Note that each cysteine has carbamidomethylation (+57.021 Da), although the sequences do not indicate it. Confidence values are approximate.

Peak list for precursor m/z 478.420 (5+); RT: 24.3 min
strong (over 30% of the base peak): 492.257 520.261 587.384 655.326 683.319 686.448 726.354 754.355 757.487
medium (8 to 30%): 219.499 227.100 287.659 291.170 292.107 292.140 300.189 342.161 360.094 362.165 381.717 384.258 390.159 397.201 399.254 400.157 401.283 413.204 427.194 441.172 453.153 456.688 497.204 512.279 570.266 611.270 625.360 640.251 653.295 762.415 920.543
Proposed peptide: GSEHSLDGEHFAMEVHIVHEK
Reliability: 0.90
PTMs: none
Cleavages seen: 6 of 20
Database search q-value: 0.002
Order taken from the database: G1-L6, D7-E9, H10-V15, H19-K21
Labelled peaks: {"381.717": "y6++", "413.204": "y3", "456.688": "b9++", "512.279": "y4", "611.270": "b6", "625.360": "y5", "762.415": "y6"}

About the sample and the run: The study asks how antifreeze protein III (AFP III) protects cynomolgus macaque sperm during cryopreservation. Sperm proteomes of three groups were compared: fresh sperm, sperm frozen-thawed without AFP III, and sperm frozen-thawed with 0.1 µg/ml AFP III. Sample conditions: organism: Macaca fascicularis; material: sperm. The peptides come from proteins digested with trypsin. Instrument | timsTOF Pro.